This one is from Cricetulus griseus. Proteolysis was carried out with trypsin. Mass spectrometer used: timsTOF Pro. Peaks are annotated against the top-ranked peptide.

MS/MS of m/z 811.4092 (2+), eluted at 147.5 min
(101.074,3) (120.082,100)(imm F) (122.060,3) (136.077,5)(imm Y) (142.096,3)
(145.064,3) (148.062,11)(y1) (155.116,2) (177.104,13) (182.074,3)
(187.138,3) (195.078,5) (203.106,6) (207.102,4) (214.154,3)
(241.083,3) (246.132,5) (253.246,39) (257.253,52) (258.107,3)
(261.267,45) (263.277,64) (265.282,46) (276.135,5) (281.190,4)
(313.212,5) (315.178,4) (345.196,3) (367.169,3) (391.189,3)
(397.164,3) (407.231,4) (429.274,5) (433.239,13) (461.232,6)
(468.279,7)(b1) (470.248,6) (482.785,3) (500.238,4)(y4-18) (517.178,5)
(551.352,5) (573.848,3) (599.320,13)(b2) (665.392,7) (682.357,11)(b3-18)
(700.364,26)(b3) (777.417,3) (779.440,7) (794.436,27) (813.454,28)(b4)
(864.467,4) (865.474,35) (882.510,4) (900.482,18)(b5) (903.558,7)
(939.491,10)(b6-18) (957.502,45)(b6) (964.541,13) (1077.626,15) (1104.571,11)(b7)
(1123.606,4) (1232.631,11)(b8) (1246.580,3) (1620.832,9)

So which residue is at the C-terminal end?
The residue is glutamate (E).

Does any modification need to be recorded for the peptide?
Yes, the peptide is modified: a TMTpro tag on the N-terminus.

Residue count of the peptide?
The peptide is 11 residues long.

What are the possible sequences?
{"[TMTpro]-YMTISGFQIEE": "high, 99%"}

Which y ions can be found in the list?
y1.

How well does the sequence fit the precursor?
The calculated m/z is 811.4088, so the error is +0.5 ppm.

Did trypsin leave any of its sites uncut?
Zero missed sites.